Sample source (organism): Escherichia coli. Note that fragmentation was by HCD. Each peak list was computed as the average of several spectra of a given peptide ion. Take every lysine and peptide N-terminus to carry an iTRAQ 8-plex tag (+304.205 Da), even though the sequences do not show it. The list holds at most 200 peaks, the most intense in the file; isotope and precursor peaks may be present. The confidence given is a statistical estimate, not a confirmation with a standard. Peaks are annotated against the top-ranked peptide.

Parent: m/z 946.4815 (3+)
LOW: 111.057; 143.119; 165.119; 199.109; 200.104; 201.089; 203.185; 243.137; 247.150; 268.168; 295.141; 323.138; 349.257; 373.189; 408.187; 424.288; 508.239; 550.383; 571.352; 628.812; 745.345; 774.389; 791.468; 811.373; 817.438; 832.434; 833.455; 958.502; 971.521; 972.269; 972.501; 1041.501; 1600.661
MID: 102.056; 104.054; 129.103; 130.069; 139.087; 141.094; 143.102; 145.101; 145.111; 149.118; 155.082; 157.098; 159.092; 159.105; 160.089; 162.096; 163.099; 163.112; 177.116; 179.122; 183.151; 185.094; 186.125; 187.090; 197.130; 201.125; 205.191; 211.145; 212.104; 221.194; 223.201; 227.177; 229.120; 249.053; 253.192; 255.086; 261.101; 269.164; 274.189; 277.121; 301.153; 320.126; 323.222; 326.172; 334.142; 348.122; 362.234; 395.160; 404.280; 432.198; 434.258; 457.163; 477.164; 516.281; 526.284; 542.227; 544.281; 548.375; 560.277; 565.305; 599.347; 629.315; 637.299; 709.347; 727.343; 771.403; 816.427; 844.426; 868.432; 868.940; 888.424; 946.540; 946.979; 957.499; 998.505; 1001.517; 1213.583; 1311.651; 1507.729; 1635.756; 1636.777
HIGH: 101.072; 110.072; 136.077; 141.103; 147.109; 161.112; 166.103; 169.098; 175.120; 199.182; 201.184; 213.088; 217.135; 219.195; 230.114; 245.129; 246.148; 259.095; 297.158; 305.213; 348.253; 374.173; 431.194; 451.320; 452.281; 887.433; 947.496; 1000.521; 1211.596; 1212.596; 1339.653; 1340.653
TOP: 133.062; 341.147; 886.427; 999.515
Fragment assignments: 133.062: y1; 246.148: y2; 452.281: b1; 599.347: b2; 771.403: b4; 886.427: b5; 999.515: b6; 1211.596: b8; 1339.653: b9; 1507.729: b11; 229.120: y2-NH3; 868.432: b5-H2O; 424.288: a1; 571.352: a2; 971.521: a6; 1311.651: a9; 297.158: QPA internal; 301.153: GSGV internal; 320.126: FGD internal; 326.172: DLP internal; 334.142: FEG internal; 341.147: PDQ internal; 373.189: QPF internal; 374.173: PFE internal; 431.194: PFEG internal; 544.281: PFEGL internal; 637.299: PDQPAQ internal; 101.072: Imm-Q; 102.056: Imm-E; 305.213: cleaved tag; 247.150: y2 13C; 432.198: PFEG internal 13C; 887.433: b5 13C; 888.424: b5 13C2; 1000.521: b6 13C; 1001.517: b6 13C2; 1212.596: b8 13C; 1213.583: b8 13C2; 1340.653: b9 13C
ID: FFGDDLPDQPAQPFEGLGSGVIIN
Est. probability: 0.90
Mods: only the fixed ones
Elemental formula: C123[13C]7H193N30[15N]O40
Calculated mass: 2836.4226 Da
Matched intensity: 42%
Cleavages seen: 10 of 23
Source protein: Periplasmic pH-dependent serine endoprotease DegQ (degQ, P39099)
Organism: Escherichia coli